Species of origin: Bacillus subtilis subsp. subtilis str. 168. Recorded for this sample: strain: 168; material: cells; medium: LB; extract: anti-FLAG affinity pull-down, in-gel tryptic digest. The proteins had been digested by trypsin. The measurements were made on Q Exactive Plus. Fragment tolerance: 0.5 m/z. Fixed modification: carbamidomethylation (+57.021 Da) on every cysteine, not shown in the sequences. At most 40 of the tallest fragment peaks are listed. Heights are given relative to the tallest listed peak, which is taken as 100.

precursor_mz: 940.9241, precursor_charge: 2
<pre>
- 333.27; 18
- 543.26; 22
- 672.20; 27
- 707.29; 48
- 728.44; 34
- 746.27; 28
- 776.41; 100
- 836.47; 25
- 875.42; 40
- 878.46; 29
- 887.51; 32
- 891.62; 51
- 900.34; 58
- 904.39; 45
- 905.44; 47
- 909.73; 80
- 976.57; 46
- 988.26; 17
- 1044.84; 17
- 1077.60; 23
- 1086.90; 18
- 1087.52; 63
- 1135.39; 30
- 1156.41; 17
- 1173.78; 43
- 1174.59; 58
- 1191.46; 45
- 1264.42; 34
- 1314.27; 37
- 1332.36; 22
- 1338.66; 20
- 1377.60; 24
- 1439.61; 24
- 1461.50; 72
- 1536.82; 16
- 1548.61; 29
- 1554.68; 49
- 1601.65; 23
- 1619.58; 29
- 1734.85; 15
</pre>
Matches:
  [Acetyl]-GQYILEGEIESAESANE [fairly confident, 85%]
Mods: acetylation on the N-terminus
Chemical formula: C79H121N19O34
Explained intensity: 27%
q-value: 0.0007
From protein: Repressor Rok (rok, O34857)
Position in protein: 175-191
Protein's organism: Bacillus subtilis
Measured neutral mass: 1879.834 Da
Residues the ladder does not order: G1-I4, G7-E10, S11-E13, N16-E17
Peak assignments: 1461.50: b13 | 1174.59: b10 | 707.29: y7 | 1264.42: y12 | 1135.39: y11 | 1548.61: b14 | 1619.58: b15 | 746.27: b6 | 1377.60: y13 | 1601.65: b15-H2O | 1156.41: b10-H2O